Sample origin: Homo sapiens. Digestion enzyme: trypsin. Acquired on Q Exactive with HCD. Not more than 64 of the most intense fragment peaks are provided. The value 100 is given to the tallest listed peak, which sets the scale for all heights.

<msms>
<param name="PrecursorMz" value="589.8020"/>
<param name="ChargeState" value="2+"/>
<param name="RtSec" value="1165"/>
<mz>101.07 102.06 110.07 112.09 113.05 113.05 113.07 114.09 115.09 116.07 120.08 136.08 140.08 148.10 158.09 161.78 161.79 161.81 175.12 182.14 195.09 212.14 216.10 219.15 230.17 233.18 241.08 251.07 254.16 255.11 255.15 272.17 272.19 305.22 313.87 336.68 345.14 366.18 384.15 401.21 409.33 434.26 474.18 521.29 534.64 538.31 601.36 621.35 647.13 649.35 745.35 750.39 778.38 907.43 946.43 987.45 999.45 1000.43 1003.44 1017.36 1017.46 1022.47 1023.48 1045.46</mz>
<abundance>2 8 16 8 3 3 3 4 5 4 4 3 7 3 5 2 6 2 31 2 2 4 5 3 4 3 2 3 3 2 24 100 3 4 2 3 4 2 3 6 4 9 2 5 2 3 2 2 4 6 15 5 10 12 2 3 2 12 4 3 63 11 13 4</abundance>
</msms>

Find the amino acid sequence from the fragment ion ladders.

At charge 2+, a precursor m/z of 589.8020 gives a neutral mass of 1177.589 Da.

y ladder, starting at 19.018 for water plus a proton, read from the C-terminus:
y1 175.12: +156.10 = R
y2 272.17: +97.05 = P
y3 401.21: +129.04 = E
y ion 745.35: +344.14 = residues left unassigned
Gap between the last y ion and the whole peptide (MH+): 433.25 = E with the terminal +304.21

b series read N-terminus first; origin at a proton (1.007):
b1 434.26: +433.25 = E with the terminal +304.21
b2 521.29: +87.03 = S
b3 649.35: +128.06 = Q
b4 778.38: +129.03 = E
b5 907.43: +129.05 = E
From the final b ion to the whole peptide (MH+ minus water): 253.16 = a mass that would fit P + R

The match is [TMTpro]-ESQEEPR (calculated mass 1177.590 Da).

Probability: 99%
Interpreted peaks: 272.17 = y2; 175.12 = y1; 255.15 = y2-NH3; 745.35 = y6; 907.43 = b5; 778.38 = b4; 434.26 = b1; 112.09 = R-NH3 immonium; 102.06 = E immonium; 401.21 = y3; 649.35 = b3; 216.10 = int(SQ); 158.09 = y1-NH3; 521.29 = b2; 750.39 = a4; 345.14 = int(SQE); 305.22 = cleaved tag; 254.16 = y2-H2O; 474.18 = int(SQEE); 101.07 = Q immonium; 621.35 = a3